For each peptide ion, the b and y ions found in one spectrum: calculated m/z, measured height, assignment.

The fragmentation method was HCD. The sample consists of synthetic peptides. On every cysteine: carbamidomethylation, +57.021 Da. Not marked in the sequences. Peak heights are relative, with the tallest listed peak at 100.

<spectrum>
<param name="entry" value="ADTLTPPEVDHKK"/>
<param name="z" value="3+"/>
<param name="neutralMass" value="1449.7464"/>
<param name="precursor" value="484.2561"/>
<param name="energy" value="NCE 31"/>
<mz_values>475.259 852.457 949.510 525.783 187.071 426.732 288.119 412.267 147.113 626.362 1050.558 755.405 527.294 275.208 313.685 206.637 632.848 401.203 378.206</mz_values>
<intensity_values>100 42 29 28 20 18 13 12 8 7 6 6 5 4 2 2 2 2 1</intensity_values>
<ann>"y8^2" "y7" "y8" "y9^2" "b2" "y7^2" "b3" "y3" "y1" "y5" "y9" "y6" "y4" "y2" "y5^2" "y3^2" "y11^2" "b4" "y6^2"</ann>
</spectrum>

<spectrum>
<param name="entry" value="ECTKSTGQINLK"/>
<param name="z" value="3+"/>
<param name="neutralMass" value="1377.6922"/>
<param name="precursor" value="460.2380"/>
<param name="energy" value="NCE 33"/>
<mz_values>487.324 374.240 672.404 147.113 860.484 260.197 545.317 615.382 773.452 625.332 494.793 244.166 290.081</mz_values>
<intensity_values>100 63 59 56 55 35 23 23 21 21 19 12 10</intensity_values>
<ann>"y4" "y3" "y6" "y1" "y8" "y2" "y10^2" "y5" "y7" "y11^2" "y9^2" "y4^2" "b2"</ann>
</spectrum>

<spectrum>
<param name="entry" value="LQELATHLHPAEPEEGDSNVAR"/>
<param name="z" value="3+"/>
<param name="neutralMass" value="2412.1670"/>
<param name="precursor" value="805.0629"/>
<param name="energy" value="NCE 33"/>
<mz_values>1073.486 1370.618 242.150 546.299 371.193 1086.519 537.247 847.390 718.348 965.456 1043.563 1507.677 175.119 1021.998 976.433 685.813 1202.528 1273.566 906.504 793.420 670.852 879.414 754.342 876.931 929.938 1340.696 246.156 522.285 810.884 345.224</mz_values>
<intensity_values>100 79 78 53 53 40 40 32 30 24 24 21 21 21 18 18 15 13 13 11 10 10 10 9 9 8 8 7 5 5</intensity_values>
<ann>"y10" "y13" "b2" "y5" "b3" "y20^2" "y10^2" "y8" "y7" "y18^2" "b9" "y14" "y1" "y19^2" "y9" "y13^2" "y11" "y12" "b8" "b7" "b12^2" "y16^2" "y14^2" "b16^2" "y17^2" "b12" "y2" "b9^2" "y15^2" "y3"</ann>
</spectrum>

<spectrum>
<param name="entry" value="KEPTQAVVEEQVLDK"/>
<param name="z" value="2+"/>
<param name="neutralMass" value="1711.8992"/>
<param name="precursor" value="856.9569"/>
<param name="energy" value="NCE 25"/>
<mz_values>728.388 1455.769 959.504 1129.610 1058.573 375.224 792.909 860.436 262.140 754.409 620.314 1338.690 1566.801 1451.774 147.113 655.341 731.393 853.478 1257.668 1239.622 602.351 982.520 258.145 584.304 474.292 669.849 783.904 1358.716 1111.563 726.391 456.245 556.285 679.862</mz_values>
<intensity_values>100 50 29 22 21 17 17 15 14 11 10 10 9 9 8 8 8 8 8 8 7 6 6 6 5 5 5 4 4 2 2 2 1</intensity_values>
<ann>"y13^2" "y13" "y8" "y10" "y9" "y3" "y14^2" "y7" "y2" "b7" "b11^2" "b12" "b14" "b13" "y1" "b6" "y6" "b8" "y11" "b11" "y5" "b9" "b2" "b5" "y4" "b12^2" "b14^2" "y12" "b10" "b13^2" "b4" "b10^2" "y12^2"</ann>
</spectrum>

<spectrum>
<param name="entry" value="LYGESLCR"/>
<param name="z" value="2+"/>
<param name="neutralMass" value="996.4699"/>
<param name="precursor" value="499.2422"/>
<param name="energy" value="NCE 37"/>
<mz_values>721.330 884.393 535.266 175.119 664.308 277.155 335.150 448.234 334.176 550.251</mz_values>
<intensity_values>100 31 26 8 8 5 4 4 2 1</intensity_values>
<ann>"y6" "y7" "y4" "y1" "y5" "b2" "y2" "y3" "b3" "b5"</ann>
</spectrum>